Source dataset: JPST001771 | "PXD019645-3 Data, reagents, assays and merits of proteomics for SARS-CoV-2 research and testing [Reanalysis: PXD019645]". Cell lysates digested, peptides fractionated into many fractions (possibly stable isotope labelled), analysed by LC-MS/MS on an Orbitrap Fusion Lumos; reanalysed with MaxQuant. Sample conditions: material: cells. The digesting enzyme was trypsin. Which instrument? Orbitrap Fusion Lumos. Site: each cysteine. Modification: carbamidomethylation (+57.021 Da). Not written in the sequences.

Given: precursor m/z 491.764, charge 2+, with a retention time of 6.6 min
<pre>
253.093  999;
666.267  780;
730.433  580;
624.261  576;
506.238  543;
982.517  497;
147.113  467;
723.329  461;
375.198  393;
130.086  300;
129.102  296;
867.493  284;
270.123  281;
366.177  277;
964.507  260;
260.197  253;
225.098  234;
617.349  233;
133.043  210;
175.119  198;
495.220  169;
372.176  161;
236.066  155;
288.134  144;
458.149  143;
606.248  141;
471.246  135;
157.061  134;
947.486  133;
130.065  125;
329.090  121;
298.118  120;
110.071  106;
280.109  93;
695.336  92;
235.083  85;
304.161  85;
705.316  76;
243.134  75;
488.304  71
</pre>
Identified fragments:
| m/z | ion |
|---|---|
| 147.113 | y1 +K |
| 260.197 | y2 +L |
| 488.304 | y4 +EV |
| 617.349 | y5 +E |
| 730.433 | y6 +L |
| 867.493 | y7 +H |
| 253.093 | b2 +DH |
| 366.177 | b3 +L |
| 495.220 | b4 +E |
| 624.261 | b5 +E |
| 723.329 | b6 +V |
| 129.102 | y1-H2O |
| 130.086 | y1-NH3 |
| 235.083 | b2-H2O |
| 606.248 | b5-H2O |
| 705.316 | b6-H2O |
| 225.098 | a2 |
| 695.336 | a6 |
| 982.517 | parent |
| 243.134 | internal-LE |
| 372.176 | internal-LEE |
| 471.246 | internal-LEEV |
| 110.071 | imm H |
Suggested sequence: DHLEEVLK
Confidence: 99%
Runners-up: none
Modifications: none
Calculated monoisotopic mass: 981.5131 Da
Explained intensity: 63%
Bond coverage: 7 of 7
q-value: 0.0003
Observed mass: 981.513 Da
Order not fixed by the main ion series: none